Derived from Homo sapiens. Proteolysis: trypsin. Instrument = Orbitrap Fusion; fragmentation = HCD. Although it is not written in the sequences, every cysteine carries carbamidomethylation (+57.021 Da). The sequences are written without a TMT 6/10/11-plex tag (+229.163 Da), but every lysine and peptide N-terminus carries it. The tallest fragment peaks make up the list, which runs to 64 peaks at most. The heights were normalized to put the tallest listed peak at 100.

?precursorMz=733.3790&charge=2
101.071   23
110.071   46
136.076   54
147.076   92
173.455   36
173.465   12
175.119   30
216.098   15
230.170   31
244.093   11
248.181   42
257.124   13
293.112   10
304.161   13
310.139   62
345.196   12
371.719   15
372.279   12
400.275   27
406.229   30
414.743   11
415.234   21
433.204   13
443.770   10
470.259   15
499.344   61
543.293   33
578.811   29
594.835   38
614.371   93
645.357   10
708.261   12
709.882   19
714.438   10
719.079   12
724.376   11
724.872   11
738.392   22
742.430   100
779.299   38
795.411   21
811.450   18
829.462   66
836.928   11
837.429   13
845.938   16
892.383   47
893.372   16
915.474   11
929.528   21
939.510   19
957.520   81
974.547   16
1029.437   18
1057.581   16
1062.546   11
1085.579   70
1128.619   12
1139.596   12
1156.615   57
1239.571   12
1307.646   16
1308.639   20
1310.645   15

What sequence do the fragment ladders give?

The precursor m/z of 733.3790 at charge 2+ translates to a neutral mass of 1464.743 Da.

b ions, from the N-terminus, starting at a proton (1.007):
b2 400.275: +399.268 = a gap, perhaps A + V, or G + L/I, after taking off the terminal +229.16
b3 499.344: +99.069 = V
b4 614.371: +115.027 = D
b5 742.430: +128.059 = Q
b6 829.462: +87.032 = S
b7 957.520: +128.058 = Q
b8 1085.579: +128.059 = Q
b9 1156.615: +71.036 = A
Step from the final b ion to the whole peptide (MH+ - H2O): 291.13 = a gap, perhaps Q + Y

From these steps alone: [399.268 Da]VDQSQQA[291.13 Da].

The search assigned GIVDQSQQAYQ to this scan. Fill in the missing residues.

- [TMT6plex]-GI: calculated 399.268, observed 399.268
- YQ: calculated 291.122, observed 291.13
The whole peptide comes to 1464.741 Da, against 1464.743 measured.

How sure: high, 99%
Explained peaks: 147.076 [y1], 310.139 [y2], 400.275 [b2], 499.344 [b3], 614.371 [b4], 742.430 [b5], 829.462 [b6], 957.520 [b7], 1085.579 [b8], 1156.615 [b9], 293.112 [y2-NH3], 811.450 [b6-H2O], 939.510 [b7-H2O], 1139.596 [b9-NH3], 372.279 [a2], 714.438 [a5], 929.528 [a7], 1057.581 [a8], 1128.619 [a9], 724.376 [parent-H2O(2+)], 216.098 [internal QS], 244.093 [internal DQ], 257.124 [internal QQ], 101.071 [immonium Q], 136.076 [immonium Y], 230.170 [tag ion], 724.872 [parent-H2O(2+)+i]